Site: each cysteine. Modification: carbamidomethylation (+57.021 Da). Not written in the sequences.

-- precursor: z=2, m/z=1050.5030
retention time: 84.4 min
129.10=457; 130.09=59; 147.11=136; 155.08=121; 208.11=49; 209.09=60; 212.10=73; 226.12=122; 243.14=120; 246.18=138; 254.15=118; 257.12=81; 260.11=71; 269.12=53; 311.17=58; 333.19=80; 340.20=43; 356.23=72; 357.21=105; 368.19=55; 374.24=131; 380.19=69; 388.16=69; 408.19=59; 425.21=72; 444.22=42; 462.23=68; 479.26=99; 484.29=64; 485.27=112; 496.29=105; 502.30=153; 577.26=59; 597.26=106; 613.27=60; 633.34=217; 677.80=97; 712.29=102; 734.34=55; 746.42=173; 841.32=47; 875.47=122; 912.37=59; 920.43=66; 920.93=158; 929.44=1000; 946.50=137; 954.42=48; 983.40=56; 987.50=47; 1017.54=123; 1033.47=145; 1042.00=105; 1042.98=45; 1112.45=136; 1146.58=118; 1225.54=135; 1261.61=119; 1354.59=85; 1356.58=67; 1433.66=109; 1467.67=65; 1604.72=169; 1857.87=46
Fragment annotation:
y1 +K: 147.11
y2 +V: 246.18
y3 +Q: 374.24
y4 +Q: 502.30
y5 +M: 633.34
y6 +L: 746.42
y7 +E: 875.47
y8 +A: 946.50
y9 +A: 1017.54
y10 +E: 1146.58
y11 +D: 1261.61
y13 +GD: 1433.66
y15 +GN: 1604.72
y18 +PGV: 1857.87
y18 2+: 929.44
b2 +KN: 243.14
b3 +P: 340.20
b5 +GV: 496.29
b10: 954.42
b13 +EAA: 1225.54
b13 2+: 613.27
b14 +E: 1354.59
b14 2+: 677.80
b15 +L: 1467.67
b15 2+: 734.34
y1-H2O: 129.10
y1-NH3: 130.09
y3-NH3: 357.21
y4-H2O: 484.29
y4-NH3: 485.27
y18-H2O 2+: 920.43
y18-NH3 2+: 920.93
b2-NH3: 226.12
b4-NH3: 380.19
b5-NH3: 479.26
p-NH3 2+: 1042.00
int PG: 155.08
int NP: 212.10
int PGV: 254.15
int QQ: 257.12
int MQ: 260.11
int NPG: 269.12
int PGVG: 311.17
int NPGV: 368.19
int MQQ: 388.16
int PGVGN: 425.21
Likeliest peptide: KNPGVGNGDDEAAELMQQVK
Chance of being right: 0.99
Other contenders: n/a
Modified residues: none; Elemental formula: C86H142N26O33S; Calculated monoisotopic mass: 2098.9953 Da; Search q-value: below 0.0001; Protein's organism: Mus musculus

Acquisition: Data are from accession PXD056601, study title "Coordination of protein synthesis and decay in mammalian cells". Species: Mus musculus. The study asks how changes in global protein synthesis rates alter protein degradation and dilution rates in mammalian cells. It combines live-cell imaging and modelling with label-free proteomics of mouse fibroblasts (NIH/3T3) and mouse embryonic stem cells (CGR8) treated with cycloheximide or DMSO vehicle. Protease for the digest: trypsin. Setup: Orbitrap Exploris 480, HCD.